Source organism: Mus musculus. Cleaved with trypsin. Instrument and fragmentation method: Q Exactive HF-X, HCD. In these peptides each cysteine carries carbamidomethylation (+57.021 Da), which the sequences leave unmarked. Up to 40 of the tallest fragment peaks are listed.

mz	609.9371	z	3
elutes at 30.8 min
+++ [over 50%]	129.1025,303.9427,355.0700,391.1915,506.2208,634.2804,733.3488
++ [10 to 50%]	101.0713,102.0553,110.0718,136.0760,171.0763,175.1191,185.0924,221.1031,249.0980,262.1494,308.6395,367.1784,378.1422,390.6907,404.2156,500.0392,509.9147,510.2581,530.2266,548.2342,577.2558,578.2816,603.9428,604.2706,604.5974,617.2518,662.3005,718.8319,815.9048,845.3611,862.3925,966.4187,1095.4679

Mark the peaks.
175.1191  y1
391.1915  y3
506.2208  y4
634.2804  y5
733.3488  y6
367.1784  y6++
862.3925  y7
249.0980  b2
378.1422  b3
966.4187  b8
1095.4679  b9
548.2342  b9++
617.2518  y5-NH3
308.6395  y5-H2O++
845.3611  y7-NH3
221.1031  a2
101.0713  imm(Q)
102.0553  imm(E)
110.0718  imm(H)

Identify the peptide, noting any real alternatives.
1. [-17.0265]-QHEEKTTEEVQDTDR | 0.99

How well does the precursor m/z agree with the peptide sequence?
The mass error is -1.3 ppm, as the calculated m/z is 609.9379.

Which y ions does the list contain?
y1, y3, y4, y5, y6 and y7.

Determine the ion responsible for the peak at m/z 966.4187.
The peak at m/z 966.4187 is assigned to b8, which represents the first 8 residues (QHEEKTTE), charge 1+.